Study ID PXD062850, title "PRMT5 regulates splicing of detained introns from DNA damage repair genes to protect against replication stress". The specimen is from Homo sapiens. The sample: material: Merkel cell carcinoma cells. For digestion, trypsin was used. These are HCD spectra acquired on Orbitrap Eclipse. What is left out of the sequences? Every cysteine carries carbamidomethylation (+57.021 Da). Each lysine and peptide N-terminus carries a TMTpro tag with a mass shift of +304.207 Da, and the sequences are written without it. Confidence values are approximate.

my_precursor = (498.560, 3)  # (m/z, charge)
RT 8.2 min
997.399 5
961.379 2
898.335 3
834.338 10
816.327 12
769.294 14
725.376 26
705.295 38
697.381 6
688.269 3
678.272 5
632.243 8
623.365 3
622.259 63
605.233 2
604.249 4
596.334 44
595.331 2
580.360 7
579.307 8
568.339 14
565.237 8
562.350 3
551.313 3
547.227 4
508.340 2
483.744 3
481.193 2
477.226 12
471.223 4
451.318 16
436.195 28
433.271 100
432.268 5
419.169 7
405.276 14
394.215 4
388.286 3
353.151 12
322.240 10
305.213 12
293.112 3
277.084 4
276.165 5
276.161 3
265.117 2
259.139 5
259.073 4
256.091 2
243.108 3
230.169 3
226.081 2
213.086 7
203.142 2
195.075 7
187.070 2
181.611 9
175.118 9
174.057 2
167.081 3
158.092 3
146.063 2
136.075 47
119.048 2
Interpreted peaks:
| m/z | ion |
|---|---|
| 175.118 | y1 +R |
| 276.165 | y2 +T |
| 436.195 | y3 +C |
| 565.237 | y4 +E |
| 622.259 | y5 +G |
| 769.294 | y6 +M(ox) |
| 898.335 | y7 +E |
| 433.271 | b1 +Q |
| 596.334 | b2 +Y |
| 725.376 | b3 +E |
| 158.092 | y1-NH3 |
| 259.139 | y2-NH3 |
| 419.169 | y3-NH3 |
| 547.227 | y4-H2O |
| 604.249 | y5-H2O |
| 605.233 | y5-NH3 |
| 705.295 | y6-CH4SO |
| 834.338 | y7-CH4SO |
| 997.399 | y8-CH4SO |
| 579.307 | b2-NH3 |
| 405.276 | a1 |
| 568.339 | a2 |
| 697.381 | a3 |
| 477.226 | precursor-CH4SO^3 |
| 187.070 | internal GE |
| 259.073 | internal EM(ox)-H2O |
| 265.117 | internal YE-CO |
| 277.084 | internal EM(ox) |
| 293.112 | internal YE |
| 136.075 | Y immonium |
| 305.213 | whole tag |
Putative peptide: QYEM(ox)GECTR (prob. 0.99)
Modifications: oxidation on M4
Intensity explained: 76%
Cleavages seen: 8 of 8
Observed mass: 1492.658 Da